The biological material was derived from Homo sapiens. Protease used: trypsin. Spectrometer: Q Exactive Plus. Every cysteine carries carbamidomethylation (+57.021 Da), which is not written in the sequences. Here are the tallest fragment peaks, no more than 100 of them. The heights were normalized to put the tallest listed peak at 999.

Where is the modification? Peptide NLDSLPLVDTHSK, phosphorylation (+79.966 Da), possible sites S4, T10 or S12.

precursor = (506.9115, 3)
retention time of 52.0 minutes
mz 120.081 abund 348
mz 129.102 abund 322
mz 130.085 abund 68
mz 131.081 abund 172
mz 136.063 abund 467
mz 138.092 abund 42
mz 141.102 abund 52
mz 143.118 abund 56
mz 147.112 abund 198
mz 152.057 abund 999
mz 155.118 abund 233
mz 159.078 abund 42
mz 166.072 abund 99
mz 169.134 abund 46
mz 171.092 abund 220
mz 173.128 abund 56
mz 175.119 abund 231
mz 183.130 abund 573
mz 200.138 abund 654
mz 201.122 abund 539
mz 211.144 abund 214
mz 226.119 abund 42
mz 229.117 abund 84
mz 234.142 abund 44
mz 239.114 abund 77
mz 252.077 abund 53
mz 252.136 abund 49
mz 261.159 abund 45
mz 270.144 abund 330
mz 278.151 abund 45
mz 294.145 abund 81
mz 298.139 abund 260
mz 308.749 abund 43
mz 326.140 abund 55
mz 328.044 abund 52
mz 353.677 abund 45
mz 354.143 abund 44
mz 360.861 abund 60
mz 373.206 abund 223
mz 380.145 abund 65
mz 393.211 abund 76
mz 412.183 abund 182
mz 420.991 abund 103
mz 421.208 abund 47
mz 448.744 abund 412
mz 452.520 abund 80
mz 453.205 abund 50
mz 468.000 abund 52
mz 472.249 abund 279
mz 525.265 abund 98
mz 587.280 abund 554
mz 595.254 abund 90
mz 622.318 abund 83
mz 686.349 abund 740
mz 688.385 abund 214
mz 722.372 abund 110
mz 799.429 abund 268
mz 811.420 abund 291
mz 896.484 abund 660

What is seen for y5 at 587.280, y6 at 686.349 and y8 at 896.484 fits S4 and does not fit T10. The fragment evidence, y5 at 587.280, y6 at 686.349 and y8 at 896.484, agrees with S4 but not with S12. Modification site S4, peptide NLDS[Phospho]LPLVDTHSK.

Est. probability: 0.99
Fragment assignments: y1-H2O 129.102; y1-NH3 130.085; y1 147.112; a2 200.138; y2 234.142; y5 2+ 294.145; b3-NH3 326.140; int. DTH 354.143; b4-H3PO4 412.183; y8 2+ 448.744; int. VDTH 453.205; y4 472.249; b5-H3PO4 525.265; y5 587.280; b6-H3PO4 622.318; y6 686.349; y7 799.429; y8 896.484